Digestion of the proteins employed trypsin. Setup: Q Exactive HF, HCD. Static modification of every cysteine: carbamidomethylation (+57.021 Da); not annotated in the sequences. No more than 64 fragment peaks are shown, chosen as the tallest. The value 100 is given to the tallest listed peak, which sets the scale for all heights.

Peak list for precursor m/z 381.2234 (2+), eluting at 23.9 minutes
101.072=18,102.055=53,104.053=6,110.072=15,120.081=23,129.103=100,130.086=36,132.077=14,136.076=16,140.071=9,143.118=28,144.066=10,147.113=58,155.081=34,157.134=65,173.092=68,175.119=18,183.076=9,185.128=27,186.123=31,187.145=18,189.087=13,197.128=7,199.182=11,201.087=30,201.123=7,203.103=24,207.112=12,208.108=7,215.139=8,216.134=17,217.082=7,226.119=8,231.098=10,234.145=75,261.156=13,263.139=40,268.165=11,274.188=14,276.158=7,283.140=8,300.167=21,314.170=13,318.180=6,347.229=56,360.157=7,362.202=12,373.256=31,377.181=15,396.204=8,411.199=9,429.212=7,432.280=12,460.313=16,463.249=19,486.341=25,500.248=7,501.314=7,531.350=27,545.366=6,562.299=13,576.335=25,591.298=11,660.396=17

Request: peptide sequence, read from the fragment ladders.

Neutral mass 760.432 Da (precursor m/z 381.2234, 2+).

We read the y series from the C-terminus, starting from water plus a proton (19.018):
y1 147.113: +128.095 = K
y2 234.145: +87.032 = S
y3 347.229: +113.084 = L/I
y4 460.313: +113.084 = L/I
y6 660.396: +200.083 = a gap that fits A + E (order open)
From the last y ion to the intact peptide (MH+): 101.04 = T

Sequence with mass gaps: T<gap 200.083>LLSK. L stands for leucine or isoleucine, which have the same mass.

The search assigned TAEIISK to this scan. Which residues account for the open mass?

200.083: AE, 200.080 by calculation
Total: 760.433 Da calculated, 760.432 Da from the precursor.

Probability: 0.99
Ions assigned:
ion	m/z
imm. E	102.06
y1-H2O+	129.10
y1-NH3+	130.09
y1+	147.11
b2-H2O+	155.08
b2+	173.09
y2-H2O+	216.13
y2+	234.15
int(AEI)	314.17
y3+	347.23
y4+	460.31
y6+	660.40